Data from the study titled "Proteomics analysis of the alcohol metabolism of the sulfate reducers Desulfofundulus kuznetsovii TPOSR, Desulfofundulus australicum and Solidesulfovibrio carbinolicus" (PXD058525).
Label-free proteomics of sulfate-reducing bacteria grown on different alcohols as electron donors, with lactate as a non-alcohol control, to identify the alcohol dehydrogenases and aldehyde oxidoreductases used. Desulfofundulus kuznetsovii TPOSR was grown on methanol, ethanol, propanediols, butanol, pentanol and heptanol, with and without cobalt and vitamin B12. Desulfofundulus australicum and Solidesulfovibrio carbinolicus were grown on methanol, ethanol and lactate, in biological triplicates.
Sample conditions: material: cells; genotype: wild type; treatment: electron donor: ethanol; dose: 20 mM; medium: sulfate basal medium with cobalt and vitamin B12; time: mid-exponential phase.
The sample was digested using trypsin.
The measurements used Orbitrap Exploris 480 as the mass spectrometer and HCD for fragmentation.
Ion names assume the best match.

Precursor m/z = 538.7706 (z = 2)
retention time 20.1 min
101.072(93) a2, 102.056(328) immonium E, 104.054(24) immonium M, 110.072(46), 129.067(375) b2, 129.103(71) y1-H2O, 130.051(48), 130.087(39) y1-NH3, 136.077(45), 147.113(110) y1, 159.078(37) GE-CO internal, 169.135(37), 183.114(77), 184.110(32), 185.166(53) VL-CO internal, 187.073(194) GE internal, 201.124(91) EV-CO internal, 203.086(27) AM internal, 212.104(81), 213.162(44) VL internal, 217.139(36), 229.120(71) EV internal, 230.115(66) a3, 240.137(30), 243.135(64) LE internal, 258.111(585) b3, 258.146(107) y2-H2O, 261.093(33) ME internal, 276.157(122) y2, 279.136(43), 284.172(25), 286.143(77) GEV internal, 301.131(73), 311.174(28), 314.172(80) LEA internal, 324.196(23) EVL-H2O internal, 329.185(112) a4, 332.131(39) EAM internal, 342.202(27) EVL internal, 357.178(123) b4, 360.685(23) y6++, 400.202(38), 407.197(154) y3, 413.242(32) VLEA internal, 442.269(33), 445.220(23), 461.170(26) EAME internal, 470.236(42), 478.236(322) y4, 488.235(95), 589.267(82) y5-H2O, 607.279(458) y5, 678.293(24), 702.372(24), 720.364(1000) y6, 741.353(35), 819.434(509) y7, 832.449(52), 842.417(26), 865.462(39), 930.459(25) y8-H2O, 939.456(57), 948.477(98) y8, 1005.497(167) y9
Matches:
  AGEVLEAMEK, 99%
Formula: C45H77N11O17S | Backbone bonds with an ion: 9 of 9 | Source protein: Polyribonucleotide nucleotidyltransferase (pnp, A0A4V0YQN0) | Measured neutral mass: 1075.527 Da | Stretches of unproven order: none